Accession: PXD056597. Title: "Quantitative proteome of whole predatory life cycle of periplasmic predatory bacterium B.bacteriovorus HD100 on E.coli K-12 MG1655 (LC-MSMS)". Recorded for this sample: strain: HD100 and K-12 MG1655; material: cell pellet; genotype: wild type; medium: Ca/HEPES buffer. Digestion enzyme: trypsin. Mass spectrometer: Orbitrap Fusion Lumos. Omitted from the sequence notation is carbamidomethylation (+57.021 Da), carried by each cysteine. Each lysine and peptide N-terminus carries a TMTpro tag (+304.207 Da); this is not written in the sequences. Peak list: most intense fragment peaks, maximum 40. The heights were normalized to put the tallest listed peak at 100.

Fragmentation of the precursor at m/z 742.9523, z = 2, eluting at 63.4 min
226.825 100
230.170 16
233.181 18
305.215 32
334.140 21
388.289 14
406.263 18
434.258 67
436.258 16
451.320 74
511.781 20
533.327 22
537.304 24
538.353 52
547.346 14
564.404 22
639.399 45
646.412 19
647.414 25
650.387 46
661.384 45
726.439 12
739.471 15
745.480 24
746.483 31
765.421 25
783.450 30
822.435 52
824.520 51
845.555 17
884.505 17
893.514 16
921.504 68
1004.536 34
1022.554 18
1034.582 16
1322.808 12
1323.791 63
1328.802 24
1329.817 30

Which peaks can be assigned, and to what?
- 305.22: whole tag
- 406.26: a1
- 434.26: b1
- 451.32: y1
- 547.35: b2
- 564.40: y2
- 661.38: b3
- 824.52: y4
- 921.50: b5
- 1034.58: b6

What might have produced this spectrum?
#1 EINPYLK	95%

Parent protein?
Octanoyltransferase (lipB, Q6MPS6), residues 100 to 106.

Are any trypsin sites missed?
None were missed.

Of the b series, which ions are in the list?
b1, b2, b3, b5 and b6.